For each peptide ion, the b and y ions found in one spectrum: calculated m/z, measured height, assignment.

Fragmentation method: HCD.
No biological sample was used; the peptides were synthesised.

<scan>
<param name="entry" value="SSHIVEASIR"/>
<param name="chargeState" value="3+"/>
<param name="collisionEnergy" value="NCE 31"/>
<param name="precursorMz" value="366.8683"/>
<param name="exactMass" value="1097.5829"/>
<mz_values>175.071 175.119 188.121 223.640 288.203 312.130 375.235 425.214 446.272 506.283 524.283 575.315 653.325 674.383 787.467</mz_values>
<intensity_values>0.01 0.50 0.04 0.02 0.27 0.95 1.00 0.54 0.84 0.04 0.27 0.42 0.10 0.06 0.07</intensity_values>
<label>"b2+" "y1+" "y3++" "y4++" "y2+" "b3+" "y3+" "b4+" "y4+" "y9++" "b5+" "y5+" "b6+" "y6+" "y7+"</label>
</scan>

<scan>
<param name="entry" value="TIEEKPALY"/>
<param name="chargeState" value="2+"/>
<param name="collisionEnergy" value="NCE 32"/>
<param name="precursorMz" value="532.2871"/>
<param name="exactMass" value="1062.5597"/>
<mz_values>182.081 215.139 295.165 344.182 366.202 463.255 473.224 481.763 591.350 601.319 720.393 769.409 849.435 882.493 962.519</mz_values>
<intensity_values>0.46 0.61 0.23 0.07 0.02 1.00 0.03 0.02 0.24 0.02 0.18 0.07 0.79 0.05 0.03</intensity_values>
<label>"y1+" "b2+" "y2+" "b3+" "y3+" "y4+" "b4+" "y8++" "y5+" "b5+" "y6+" "b7+" "y7+" "b8+" "y8+"</label>
</scan>

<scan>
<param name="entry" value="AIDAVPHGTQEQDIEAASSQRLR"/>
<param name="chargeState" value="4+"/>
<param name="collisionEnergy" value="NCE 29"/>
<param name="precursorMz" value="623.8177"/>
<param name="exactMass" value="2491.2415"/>
<mz_values>185.128 300.155 371.193 444.754 509.275 565.817 623.331 642.652 675.003 687.360 708.026 731.705 751.882 770.047 773.384 802.881 807.742 815.911 866.435 894.945 963.475 1012.001</mz_values>
<intensity_values>0.16 0.08 0.02 0.01 0.03 0.07 0.81 0.19 1.00 0.06 0.10 0.11 0.03 0.73 0.02 0.01 0.03 0.02 0.04 0.23 0.07 0.32</intensity_values>
<label>"b2+" "b3+" "b4+" "y8++" "y9++" "y10++" "y11++" "y17+++" "y18+++" "y12++" "y19+++" "y20+++" "y13++" "y21+++" "b22+++" "b15++" "y22+++" "y14++" "y15++" "y16++" "y17++" "y18++"</label>
</scan>

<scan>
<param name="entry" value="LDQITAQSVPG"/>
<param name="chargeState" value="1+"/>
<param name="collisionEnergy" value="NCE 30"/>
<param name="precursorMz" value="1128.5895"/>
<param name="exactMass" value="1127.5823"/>
<mz_values>173.092 229.118 272.160 357.177 470.261 487.251 571.309 642.346 770.404 857.436 956.505</mz_values>
<intensity_values>0.13 0.07 0.02 1.00 0.26 0.07 0.21 0.30 0.14 0.11 0.02</intensity_values>
<label>"y2+" "b2+" "y3+" "b3+" "b4+" "y5+" "b5+" "b6+" "b7+" "b8+" "b9+"</label>
</scan>

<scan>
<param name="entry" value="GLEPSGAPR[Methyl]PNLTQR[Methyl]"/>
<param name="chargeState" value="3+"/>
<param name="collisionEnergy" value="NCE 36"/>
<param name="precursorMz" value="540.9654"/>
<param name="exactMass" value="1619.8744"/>
<mz_values>171.113 189.135 300.155 505.299 531.325 540.817 569.328 612.844 652.852 661.370 716.881 725.892 742.421</mz_values>
<intensity_values>0.28 0.15 0.01 0.32 0.01 0.10 0.27 0.71 0.16 1.00 0.06 0.12 0.15</intensity_values>
<label>"b2+" "y1+" "b3+" "y8++" "y4+" "y9++" "y10++" "y11++" "b13++" "y12++" "b14++" "y13++" "y6+"</label>
</scan>

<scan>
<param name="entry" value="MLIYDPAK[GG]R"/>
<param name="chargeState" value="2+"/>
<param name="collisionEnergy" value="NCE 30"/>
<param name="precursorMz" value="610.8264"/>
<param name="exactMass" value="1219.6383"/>
<mz_values>175.119 245.132 293.177 358.216 432.222 488.294 488.764 545.306 585.347 700.374 863.437 976.521 1089.605</mz_values>
<intensity_values>0.10 0.67 0.04 0.15 0.02 0.02 0.04 0.06 1.00 0.37 0.73 0.38 0.05</intensity_values>
<label>"y1+" "b2+" "y4++" "b3+" "y6++" "y3+" "y7++" "y8++" "y4+" "y5+" "y6+" "y7+" "y8+"</label>
</scan>

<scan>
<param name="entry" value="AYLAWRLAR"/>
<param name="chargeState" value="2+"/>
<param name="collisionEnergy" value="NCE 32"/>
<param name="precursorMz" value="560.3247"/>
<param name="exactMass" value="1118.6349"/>
<mz_values>175.119 235.108 246.156 348.192 351.214 359.240 386.732 419.229 443.275 515.341 524.806 701.421 761.409 772.458 874.493 885.542 945.531</mz_values>
<intensity_values>1.00 0.94 0.06 0.46 0.06 0.18 0.13 0.14 0.29 0.04 0.19 0.13 0.15 0.16 0.11 0.10 0.47</intensity_values>
<label>"y1+" "b2+" "y2+" "b3+" "y5++" "y3+" "y6++" "b4+" "y7++" "y4+" "y8++" "y5+" "b6+" "y6+" "b7+" "y7+" "b8+"</label>
</scan>

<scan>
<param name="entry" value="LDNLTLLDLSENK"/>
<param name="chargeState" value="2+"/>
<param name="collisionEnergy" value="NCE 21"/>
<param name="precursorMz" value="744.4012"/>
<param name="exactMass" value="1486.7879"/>
<mz_values>147.113 229.118 261.156 343.161 390.198 456.245 477.230 557.293 590.314 630.346 670.377 687.859 705.341 783.461 818.425 898.488 931.509 1011.572 1032.557 1098.604 1145.641 1227.647 1259.684 1341.690 1374.711</mz_values>
<intensity_values>0.06 0.16 0.14 0.55 0.15 0.44 0.38 0.29 0.18 0.17 0.29 0.02 0.67 0.18 0.78 0.10 0.60 0.10 1.00 0.04 0.11 0.02 0.12 0.02 0.05</intensity_values>
<label>"y1+" "b2+" "y2+" "b3+" "y3+" "b4+" "y4+" "b5+" "y5+" "y11++" "b6+" "y12++" "y6+" "b7+" "y7+" "b8+" "y8+" "b9+" "y9+" "b10+" "y10+" "b11+" "y11+" "b12+" "y12+"</label>
</scan>

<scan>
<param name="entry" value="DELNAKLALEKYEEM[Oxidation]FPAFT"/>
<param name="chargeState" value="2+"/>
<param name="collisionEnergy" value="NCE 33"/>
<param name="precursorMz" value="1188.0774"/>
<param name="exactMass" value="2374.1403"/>
<mz_values>245.077 267.134 338.171 358.161 435.224 472.204 543.241 582.292 671.336 694.875 729.328 759.396 784.420 823.917 855.457 897.435 916.961 968.541 970.969 1009.501 1019.496 1055.014 1097.584 1128.548 1225.679 1278.571 1388.742 1407.614</mz_values>
<intensity_values>0.55 0.41 0.04 0.27 1.00 0.25 0.53 0.25 0.07 0.02 0.02 0.03 0.41 0.05 0.28 0.09 0.03 0.12 0.07 0.02 0.04 0.08 0.13 0.04 0.06 0.03 0.02 0.02</intensity_values>
<label>"b2+" "y2+" "y3+" "b3+" "y4+" "b4+" "b5+" "y5+" "b6+" "b12++" "y6+" "b13++" "b7+" "b14++" "b8+" "b15++" "y15++" "b9+" "b16++" "y17++" "b17++" "b18++" "b10+" "b19++" "b11+" "y10+" "b12+" "y11+"</label>
</scan>